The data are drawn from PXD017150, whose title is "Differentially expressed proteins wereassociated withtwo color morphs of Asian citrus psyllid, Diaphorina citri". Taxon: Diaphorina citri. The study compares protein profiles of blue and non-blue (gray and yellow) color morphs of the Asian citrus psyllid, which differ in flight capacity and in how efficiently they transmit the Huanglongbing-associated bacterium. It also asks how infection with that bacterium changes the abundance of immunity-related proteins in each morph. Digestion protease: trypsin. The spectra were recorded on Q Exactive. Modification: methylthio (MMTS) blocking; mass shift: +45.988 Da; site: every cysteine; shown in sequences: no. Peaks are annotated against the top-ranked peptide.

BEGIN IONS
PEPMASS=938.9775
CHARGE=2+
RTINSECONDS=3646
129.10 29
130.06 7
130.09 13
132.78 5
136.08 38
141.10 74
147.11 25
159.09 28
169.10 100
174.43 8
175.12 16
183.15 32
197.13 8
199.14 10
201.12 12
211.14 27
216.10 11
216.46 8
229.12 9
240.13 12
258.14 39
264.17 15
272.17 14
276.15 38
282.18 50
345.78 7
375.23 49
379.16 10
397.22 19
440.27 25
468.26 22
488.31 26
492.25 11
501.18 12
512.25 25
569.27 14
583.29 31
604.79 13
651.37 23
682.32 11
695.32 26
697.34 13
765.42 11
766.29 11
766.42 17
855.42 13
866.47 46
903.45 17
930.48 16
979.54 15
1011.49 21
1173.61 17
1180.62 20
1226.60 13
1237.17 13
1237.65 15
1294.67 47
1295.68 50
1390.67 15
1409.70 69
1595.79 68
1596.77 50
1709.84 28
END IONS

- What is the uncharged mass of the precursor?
  M = (m/z − 1.00728) × 2 = 1875.940 Da.

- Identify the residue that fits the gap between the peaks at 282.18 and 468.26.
  The match is tryptophan (W): gap 186.08, residue mass 186.08.

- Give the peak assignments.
  147.11 -> y(1), 276.15 -> y(2), 375.23 -> y(3), 488.31 -> y(4), 651.37 -> y(5), 765.42 -> y(6), 866.47 -> y(7), 979.54 -> y(8), 1180.62 -> y(10), 1237.65 -> y(11), 1294.67 -> y(12), 1409.70 -> y(13), 1595.79 -> y(14), 903.45 -> y(16)++, 169.10 -> b(2), 282.18 -> b(3), 468.26 -> b(4), 583.29 -> b(5), 697.34 -> b(7), 1011.49 -> b(10), 1226.60 -> b(12), 129.10 -> y(1)-H2O, 130.09 -> y(1)-NH3, 258.14 -> y(2)-H2O, 264.17 -> b(3)-H2O, 141.10 -> a(2), 440.27 -> a(4), 930.48 -> p-NH3++, 183.15 -> int. PI-CO, 201.12 -> int. VE-CO, 211.14 -> int. PI, 216.10 -> int. TN, 229.12 -> int. VE, 397.22 -> int. PIW, 492.25 -> int. ITNY, 512.25 -> int. PIWD, 569.27 -> int. PIWDG, 136.08 -> Y immonium, 159.09 -> W immonium, 1295.68 -> y(12) isotope

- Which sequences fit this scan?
  APIWDGGSNITNYIVEK
Probability: 0.99

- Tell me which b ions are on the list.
  b2, b3, b4, b5, b7, b10 and b12.

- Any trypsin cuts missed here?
  No site was missed.

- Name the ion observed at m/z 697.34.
  At m/z 697.34: b(7), corresponding to the first 7 residues (APIWDGG), charge 1+.

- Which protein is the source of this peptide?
  Twitchin-like (LOC103512394, A0A1S4EFF8), residues 684 to 700.